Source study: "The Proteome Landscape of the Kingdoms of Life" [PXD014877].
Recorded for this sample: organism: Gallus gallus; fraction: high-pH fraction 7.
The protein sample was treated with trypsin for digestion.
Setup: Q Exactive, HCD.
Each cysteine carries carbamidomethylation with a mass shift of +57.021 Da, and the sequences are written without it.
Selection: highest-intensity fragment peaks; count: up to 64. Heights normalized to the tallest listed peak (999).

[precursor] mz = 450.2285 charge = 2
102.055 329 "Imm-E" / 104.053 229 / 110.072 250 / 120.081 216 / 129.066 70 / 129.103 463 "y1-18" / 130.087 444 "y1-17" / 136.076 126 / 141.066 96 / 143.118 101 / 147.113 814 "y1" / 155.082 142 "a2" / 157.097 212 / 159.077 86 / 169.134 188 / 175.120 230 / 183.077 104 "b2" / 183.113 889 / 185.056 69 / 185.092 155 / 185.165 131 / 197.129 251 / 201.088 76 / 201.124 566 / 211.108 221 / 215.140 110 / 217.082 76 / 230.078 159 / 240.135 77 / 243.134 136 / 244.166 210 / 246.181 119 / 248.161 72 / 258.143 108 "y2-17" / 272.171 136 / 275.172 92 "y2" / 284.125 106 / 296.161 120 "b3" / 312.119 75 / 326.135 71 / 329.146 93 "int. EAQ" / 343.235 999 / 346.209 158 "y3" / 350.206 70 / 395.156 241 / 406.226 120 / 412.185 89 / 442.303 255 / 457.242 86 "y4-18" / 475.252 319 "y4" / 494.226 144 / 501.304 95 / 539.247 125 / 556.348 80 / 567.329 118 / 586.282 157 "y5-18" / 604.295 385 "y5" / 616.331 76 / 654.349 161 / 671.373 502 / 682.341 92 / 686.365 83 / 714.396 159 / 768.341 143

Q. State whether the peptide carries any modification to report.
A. Yes. Modification entry: cyclisation to pyroglutamate on the N-terminus.

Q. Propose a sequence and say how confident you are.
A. [-17.0265]-QALEEAQK
Est. probability: 99%